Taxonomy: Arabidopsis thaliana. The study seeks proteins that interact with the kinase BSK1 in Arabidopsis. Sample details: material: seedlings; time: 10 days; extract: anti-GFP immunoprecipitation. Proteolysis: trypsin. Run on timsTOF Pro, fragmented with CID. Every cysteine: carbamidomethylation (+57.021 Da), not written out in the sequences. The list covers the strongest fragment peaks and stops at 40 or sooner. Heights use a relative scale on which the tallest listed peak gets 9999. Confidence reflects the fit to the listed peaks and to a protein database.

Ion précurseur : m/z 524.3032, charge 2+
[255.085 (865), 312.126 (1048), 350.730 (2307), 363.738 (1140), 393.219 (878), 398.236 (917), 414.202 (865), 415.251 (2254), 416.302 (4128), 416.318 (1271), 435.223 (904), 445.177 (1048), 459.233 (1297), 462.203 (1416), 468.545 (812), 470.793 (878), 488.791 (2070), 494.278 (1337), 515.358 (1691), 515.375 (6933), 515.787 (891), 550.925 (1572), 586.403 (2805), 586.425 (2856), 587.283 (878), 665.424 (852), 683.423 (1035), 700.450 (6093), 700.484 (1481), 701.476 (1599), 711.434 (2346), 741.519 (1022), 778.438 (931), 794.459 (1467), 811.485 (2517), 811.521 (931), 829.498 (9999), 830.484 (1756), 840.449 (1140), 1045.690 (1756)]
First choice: AFENAVIKR
P(correct): 99%
PTMs: none; Theoretical neutral mass: 1046.5873 Da; Mass error: +4.4 ppm; Cleavages seen: 6 of 8; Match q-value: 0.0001; Order not shown by the fragments: I7-R9
Marked peaks: 350.73: y6^2 | 414.20: int ENAV | 415.25: y7^2 | 416.30: y3 | 445.18: b4-NH3 | 462.20: b4 | 488.79: y8^2 | 515.38: y4 | 515.79: precursor-NH3^2 | 586.40: y5 | 683.42: y6-NH3 | 700.45: y6 | 811.49: y7-H2O | 829.50: y7